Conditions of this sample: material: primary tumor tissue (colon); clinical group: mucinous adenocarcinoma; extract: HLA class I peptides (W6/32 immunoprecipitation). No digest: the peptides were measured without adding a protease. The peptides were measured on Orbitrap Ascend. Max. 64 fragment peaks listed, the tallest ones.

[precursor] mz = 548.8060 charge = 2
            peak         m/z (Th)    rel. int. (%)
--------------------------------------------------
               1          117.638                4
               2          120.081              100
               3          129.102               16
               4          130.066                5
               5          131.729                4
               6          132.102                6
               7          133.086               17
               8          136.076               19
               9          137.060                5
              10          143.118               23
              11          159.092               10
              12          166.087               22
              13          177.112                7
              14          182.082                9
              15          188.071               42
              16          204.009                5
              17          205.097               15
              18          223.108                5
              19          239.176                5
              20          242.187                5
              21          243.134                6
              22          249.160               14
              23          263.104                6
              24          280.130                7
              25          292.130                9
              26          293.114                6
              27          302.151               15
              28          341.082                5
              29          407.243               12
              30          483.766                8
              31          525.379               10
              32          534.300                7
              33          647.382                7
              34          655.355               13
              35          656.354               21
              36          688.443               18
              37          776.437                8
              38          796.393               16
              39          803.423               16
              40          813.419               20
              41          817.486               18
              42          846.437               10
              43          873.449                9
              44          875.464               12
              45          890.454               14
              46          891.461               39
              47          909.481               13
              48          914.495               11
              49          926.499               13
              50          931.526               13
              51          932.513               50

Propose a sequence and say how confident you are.
1. GLIKLYENF [99%]

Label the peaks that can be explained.
166.09 → y1 +F
280.13 → y2 +N
813.42 → y6
926.50 → y7 +I
525.38 → b5
688.44 → b6 +Y
817.49 → b7 +E
931.53 → b8 +N
263.10 → y2-NH3
796.39 → y6-NH3
909.48 → y7-NH3
914.50 → b8-NH3
143.12 → a2
242.19 → internal IK
293.11 → internal YE
120.08 → imm(F)
136.08 → imm(Y)

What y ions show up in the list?
y1, y2, y6 and y7.